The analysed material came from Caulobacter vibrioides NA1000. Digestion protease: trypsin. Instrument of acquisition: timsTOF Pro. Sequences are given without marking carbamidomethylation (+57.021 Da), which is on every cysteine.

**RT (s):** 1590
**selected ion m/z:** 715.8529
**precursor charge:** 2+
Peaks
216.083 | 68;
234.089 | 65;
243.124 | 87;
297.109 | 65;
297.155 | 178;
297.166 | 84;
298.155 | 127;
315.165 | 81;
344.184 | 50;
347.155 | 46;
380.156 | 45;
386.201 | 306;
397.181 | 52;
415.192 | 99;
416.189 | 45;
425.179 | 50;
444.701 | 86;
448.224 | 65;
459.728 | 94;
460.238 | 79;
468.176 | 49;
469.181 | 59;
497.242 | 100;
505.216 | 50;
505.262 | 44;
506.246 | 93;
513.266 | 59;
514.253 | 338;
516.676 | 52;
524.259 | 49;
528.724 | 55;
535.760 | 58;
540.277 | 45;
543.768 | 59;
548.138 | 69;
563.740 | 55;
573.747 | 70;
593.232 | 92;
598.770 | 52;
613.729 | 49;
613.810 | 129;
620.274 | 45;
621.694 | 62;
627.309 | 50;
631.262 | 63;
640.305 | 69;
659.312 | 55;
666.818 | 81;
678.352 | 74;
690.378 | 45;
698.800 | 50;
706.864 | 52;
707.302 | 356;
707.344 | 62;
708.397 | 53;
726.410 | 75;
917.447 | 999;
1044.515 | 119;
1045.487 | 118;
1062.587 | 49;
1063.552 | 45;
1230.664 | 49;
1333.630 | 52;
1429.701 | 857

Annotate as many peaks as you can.
y3: 448.224
y5: 620.274
y6: 707.302
y8: 917.447
y9: 1045.487
b3: 315.165
b4: 386.201
b5: 514.253
y11-H2O^2: 613.810
b3-H2O: 297.155
b5-NH3: 497.242
prec-NH3^2: 707.344
int SQAQ: 415.192

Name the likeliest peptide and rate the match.
VSQAQPLSDGSWR (very high)

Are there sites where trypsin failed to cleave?
No, none.

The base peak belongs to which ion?
The ion observed at m/z 917.447 is y8. It represents the last 8 residues (PLSDGSWR), charge 1+.

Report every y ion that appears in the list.
y3, y5, y6, y8 and y9.